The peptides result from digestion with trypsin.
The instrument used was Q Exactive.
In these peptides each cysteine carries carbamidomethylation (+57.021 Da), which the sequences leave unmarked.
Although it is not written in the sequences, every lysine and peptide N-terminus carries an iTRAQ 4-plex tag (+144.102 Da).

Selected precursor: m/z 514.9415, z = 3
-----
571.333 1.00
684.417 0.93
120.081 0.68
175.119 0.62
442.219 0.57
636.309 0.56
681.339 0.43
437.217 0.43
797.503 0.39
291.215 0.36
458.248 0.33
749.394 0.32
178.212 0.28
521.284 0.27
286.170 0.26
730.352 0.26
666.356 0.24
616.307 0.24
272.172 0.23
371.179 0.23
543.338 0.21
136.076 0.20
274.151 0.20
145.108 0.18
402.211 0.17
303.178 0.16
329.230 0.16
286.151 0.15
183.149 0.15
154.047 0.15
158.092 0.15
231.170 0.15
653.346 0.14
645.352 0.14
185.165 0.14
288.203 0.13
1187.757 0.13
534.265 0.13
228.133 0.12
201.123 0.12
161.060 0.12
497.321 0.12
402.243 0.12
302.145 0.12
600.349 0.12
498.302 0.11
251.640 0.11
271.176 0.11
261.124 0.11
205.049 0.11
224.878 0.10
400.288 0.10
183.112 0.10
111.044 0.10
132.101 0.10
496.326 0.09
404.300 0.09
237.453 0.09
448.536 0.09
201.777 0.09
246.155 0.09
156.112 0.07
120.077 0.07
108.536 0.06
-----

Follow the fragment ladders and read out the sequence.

Given a precursor m/z of 514.9415 and a charge of 3+, the neutral mass equals 1541.803 Da.

Reading the y ions from the C-terminus, with water plus a proton (19.018) as the start:
y1 175.119: +156.101 = R
y2 303.178: +128.059 = Q
y4 521.284: +218.106 = perhaps A + F (order unknown)
y5 636.309: +115.025 = D
y6 749.394: +113.085 = L/I
Intact peptide (MH+) less the final y ion: 793.42 = a gap (residues unknown)

The b-ion series, read from the N-terminus, with a start of 1.007 (one proton):
b1 274.151: +273.144 = E with the terminal +144.10
b2 437.217: +163.066 = Y
b3 534.265: +97.048 = P
b4 681.339: +147.074 = F

The complement of y 749.394 lies 113.08 from b 681.339: L/I

Reading, N- to C-terminus: EYPFLLD{218.106}QR (unresolved stretches are given as masses). Read L as L or I.

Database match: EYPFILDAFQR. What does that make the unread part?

218.106 Da is AF, whose residues add up to 218.106.
The whole peptide comes to 1541.800 Da, against 1541.803 measured.

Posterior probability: 99%
Fragment assignments: 120.081 is F immonium, 175.119 is y1, 636.309 is y5, 681.339 is b4, 437.217 is b2, 749.394 is y6, 521.284 is y4, 136.076 is Y immonium, 274.151 is b1, 145.108 is whole tag, 303.178 is y2, 286.151 is y2-NH3, 158.092 is y1-NH3, 653.346 is a4, 534.265 is b3, 246.155 is a1